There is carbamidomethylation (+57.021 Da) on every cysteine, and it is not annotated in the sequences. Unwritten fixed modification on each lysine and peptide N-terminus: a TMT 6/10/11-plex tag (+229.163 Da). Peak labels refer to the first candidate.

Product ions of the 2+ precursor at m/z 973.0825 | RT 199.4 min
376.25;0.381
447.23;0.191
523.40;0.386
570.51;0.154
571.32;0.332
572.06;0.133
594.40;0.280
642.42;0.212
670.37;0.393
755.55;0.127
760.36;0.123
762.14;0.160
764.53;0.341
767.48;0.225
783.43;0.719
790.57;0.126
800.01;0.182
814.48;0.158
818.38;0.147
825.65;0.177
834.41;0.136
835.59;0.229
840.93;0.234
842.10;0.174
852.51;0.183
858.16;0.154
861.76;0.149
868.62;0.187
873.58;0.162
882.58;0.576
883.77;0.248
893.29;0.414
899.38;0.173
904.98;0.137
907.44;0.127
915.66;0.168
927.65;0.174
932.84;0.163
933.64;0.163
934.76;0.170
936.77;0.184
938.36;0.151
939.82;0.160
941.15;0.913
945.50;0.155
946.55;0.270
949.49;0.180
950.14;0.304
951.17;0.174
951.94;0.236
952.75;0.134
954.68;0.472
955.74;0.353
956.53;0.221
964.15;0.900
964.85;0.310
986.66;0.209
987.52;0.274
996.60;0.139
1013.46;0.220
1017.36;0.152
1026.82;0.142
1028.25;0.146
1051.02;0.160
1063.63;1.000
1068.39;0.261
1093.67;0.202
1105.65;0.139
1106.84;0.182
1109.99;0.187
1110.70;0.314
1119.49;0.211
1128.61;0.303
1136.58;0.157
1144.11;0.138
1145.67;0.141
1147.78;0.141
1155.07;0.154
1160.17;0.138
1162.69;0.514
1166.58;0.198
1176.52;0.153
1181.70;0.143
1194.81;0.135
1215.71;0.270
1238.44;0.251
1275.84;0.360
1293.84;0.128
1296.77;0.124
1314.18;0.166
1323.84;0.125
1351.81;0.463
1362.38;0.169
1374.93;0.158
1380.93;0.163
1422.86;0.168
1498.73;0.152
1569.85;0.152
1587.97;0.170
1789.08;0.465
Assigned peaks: y1 +K (376.25); y2 +F (523.40); y3 +A (594.40); y5 +GI (764.53); y6 +A (835.59); y7 +N (949.49); y8 +N (1063.63); y9 +V (1162.69); y10 +L (1275.84); y11 +V (1374.93); b4 (571.32); b5 +V (670.37); b6 +L (783.43); b7 +V (882.58); b8 +N (996.60); b9 +N (1110.70); b10 +A (1181.70); b12 +GI (1351.81); b13 +A (1422.86); b14 +F (1569.85); y9-NH3 (1145.67); b9-NH3 (1093.67); a5 (642.42); a6 (755.55); a12 (1323.84); prec-H2O^2 (964.15); b7 13C (883.77)
Proposed sequence: GGLNVLVNNAGIAFK
Confidence in the match: very high, 99%
Mods: only the fixed ones
Elemental formula: C83[13C]8H151N21[15N]2O23
Calculated mass: 1944.1562 Da
Precursor mass error: -3.0 ppm
Matched intensity: 38%
Bond coverage: 10 of 14
Termini: one end was not made by the enzyme

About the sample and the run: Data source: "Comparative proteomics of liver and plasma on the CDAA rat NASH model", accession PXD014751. Species: Rattus norvegicus. Experimental condition: strain: Han Wistar (RjHan:WI); time: 12 weeks on diet; diet: CDAA and CSAA animals mixed in one TMT plex. The protease here was trypsin. Spectra were acquired by CID fragmentation; the instrument was Orbitrap Fusion Lumos. The fragment scans are low resolution (about ±0.5 m/z).